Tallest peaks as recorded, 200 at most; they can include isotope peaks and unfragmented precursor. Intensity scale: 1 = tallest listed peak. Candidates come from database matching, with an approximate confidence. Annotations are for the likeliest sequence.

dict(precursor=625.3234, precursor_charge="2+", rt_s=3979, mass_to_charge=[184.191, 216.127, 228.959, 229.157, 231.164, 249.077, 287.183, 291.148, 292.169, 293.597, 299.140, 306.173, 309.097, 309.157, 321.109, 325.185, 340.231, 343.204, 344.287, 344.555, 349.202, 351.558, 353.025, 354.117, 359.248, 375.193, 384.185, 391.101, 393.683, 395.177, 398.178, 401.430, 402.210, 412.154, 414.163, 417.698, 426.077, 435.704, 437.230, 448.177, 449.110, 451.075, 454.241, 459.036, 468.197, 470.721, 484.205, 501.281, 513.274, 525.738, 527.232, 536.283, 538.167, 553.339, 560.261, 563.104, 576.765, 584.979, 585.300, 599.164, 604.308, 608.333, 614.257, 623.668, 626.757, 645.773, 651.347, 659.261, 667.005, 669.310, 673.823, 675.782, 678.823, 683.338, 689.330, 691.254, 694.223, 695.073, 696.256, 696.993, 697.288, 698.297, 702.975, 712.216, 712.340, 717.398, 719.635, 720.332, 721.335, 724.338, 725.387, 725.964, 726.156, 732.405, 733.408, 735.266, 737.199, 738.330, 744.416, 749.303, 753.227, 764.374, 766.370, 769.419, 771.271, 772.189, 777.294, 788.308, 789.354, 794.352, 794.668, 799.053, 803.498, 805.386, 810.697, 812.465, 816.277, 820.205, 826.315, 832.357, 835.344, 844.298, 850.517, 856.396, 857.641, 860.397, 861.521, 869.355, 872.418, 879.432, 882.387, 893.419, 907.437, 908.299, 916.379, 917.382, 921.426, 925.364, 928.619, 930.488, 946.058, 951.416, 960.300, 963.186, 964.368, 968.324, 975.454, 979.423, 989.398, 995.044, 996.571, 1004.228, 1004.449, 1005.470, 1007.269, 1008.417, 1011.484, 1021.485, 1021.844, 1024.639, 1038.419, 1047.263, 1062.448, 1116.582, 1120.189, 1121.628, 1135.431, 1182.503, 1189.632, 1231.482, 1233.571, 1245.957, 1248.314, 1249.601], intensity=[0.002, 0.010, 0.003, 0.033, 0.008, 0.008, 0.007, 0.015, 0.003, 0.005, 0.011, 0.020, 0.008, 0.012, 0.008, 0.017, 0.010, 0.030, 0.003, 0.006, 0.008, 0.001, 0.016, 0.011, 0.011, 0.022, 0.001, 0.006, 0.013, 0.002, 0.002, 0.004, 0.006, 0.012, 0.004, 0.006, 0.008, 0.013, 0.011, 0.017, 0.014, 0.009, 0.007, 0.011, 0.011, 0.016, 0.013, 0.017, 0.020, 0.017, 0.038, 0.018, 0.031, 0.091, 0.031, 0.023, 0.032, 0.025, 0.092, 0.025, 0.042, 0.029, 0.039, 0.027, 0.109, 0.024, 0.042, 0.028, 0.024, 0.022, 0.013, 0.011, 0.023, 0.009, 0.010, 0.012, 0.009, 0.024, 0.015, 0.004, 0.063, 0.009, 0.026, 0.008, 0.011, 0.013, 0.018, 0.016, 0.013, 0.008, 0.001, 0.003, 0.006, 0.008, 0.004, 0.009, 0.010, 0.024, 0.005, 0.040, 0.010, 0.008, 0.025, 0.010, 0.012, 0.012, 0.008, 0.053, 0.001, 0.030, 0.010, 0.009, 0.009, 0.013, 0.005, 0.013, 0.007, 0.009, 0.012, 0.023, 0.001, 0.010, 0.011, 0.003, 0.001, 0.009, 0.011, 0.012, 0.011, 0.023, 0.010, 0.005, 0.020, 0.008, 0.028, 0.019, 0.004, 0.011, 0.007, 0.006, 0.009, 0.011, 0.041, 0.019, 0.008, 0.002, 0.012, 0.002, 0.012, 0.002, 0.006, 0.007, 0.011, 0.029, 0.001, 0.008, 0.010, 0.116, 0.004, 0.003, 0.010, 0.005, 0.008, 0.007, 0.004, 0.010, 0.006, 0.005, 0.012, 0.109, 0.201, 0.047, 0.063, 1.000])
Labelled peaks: {"229.16": "y2+ +PL", "343.20": "y3+ +N", "553.34": "y5+ +PL", "299.14": "b3+ +SPN", "414.16": "b4+ +D", "794.35": "b7+ +PWP", "907.44": "b8+ +L", "1021.49": "b9+ +N", "325.19": "y3-H2O+", "1004.45": "b9-NH3+", "766.37": "a7+", "879.43": "a8+"}
Hits:
  SPNDPWPLNPL - fairly confident, 90%
Modifications: none | Chemical formula: C58H84N14O17 | Precursor mass error: +14.7 ppm | Intensity explained: 10% | Backbone bonds with an ion: 6 of 10 | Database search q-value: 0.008 | Organism: Homo sapiens | Precursor neutral mass: 1248.632 Da | Residues whose order the peaks leave open: S1-N3, P5-W6, P10-L11

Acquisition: Biological source: Homo sapiens. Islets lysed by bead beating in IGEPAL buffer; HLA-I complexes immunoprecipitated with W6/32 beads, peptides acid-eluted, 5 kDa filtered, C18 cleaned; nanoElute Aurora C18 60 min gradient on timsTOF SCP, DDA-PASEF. Conditions of this sample: material: pancreatic islets; clinical group: non-diabetic donor; treatment: none (untreated); extract: HLA class I-bound peptides (W6/32 immunoprecipitation). The analysis was done without digesting the sample with a protease. The instrument used was timsTOF SCP.